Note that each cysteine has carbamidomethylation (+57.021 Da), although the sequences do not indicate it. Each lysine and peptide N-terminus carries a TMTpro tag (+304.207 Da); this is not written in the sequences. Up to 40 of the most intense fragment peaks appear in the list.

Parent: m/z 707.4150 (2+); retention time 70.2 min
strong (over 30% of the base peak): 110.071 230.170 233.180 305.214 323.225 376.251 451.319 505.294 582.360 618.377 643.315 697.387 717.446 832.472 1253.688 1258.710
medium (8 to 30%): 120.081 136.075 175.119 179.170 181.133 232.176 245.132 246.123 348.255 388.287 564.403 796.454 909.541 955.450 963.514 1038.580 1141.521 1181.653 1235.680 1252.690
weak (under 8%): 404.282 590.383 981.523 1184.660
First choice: AQ[Deamidated]LVDMK (very strong)
Molecular formula: C50[13C]14H110N10[15N]4O18S | Theoretical neutral mass: 1412.8194 Da | Intensity explained: 49% | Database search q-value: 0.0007 | Taxon: Homo sapiens | Measured neutral mass: 1412.815 Da | Residues the ladder does not order: none
Assigned peaks: 305.21 is whole tag, 348.26 is a1, 376.25 is b1, 451.32 is y1, 505.29 is b2, 582.36 is y2, 590.38 is a3, 618.38 is b3, 697.39 is y3, 717.45 is b4, 796.45 is y4, 832.47 is b5, 909.54 is y5, 963.51 is b6, 1038.58 is y6

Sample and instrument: The sample is from Homo sapiens. Enzyme: trypsin. Measured on Orbitrap Exploris 480 (HCD).